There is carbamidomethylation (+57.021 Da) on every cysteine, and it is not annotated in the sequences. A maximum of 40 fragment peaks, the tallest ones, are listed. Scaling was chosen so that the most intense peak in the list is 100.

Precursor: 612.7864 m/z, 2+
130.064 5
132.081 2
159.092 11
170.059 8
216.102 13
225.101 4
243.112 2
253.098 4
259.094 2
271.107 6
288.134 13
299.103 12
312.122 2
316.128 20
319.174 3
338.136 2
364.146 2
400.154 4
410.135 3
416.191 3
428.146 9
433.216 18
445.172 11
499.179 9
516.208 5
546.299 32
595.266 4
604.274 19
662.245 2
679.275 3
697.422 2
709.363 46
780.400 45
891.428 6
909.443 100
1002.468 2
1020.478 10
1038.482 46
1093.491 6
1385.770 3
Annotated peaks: 319.174 y3, 433.216 y4, 546.299 y5, 709.363 y6, 780.400 y7, 909.443 y8, 1038.482 y9, 316.128 b2, 445.172 b3, 516.208 b4, 679.275 b5, 416.191 y4-NH3, 891.428 y8-H2O, 1020.478 y9-H2O, 288.134 a2, 604.274 precursor-NH3²⁺, 259.094 EE internal, 159.092 immonium W
Putative peptide: WEEAYINSGR - 99%
Elemental formula: C54H77N15O18
Calculated monoisotopic mass: 1223.5571 Da
Mass error: +0.9 ppm
Bond coverage: 7 of 9
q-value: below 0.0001
Source protein: PMIS2 transmembrane protein (A0A8D0Z5A1)
Organism: Sus scrofa
Neutral mass: 1223.558 Da

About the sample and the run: Sample from Sus scrofa domesticus. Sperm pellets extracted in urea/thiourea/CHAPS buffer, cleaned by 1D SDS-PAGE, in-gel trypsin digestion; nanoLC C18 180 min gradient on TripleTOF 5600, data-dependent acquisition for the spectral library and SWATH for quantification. The sample: material: spermatozoa. The proteins underwent trypsin digestion. Instrument used: TripleTOF 5600.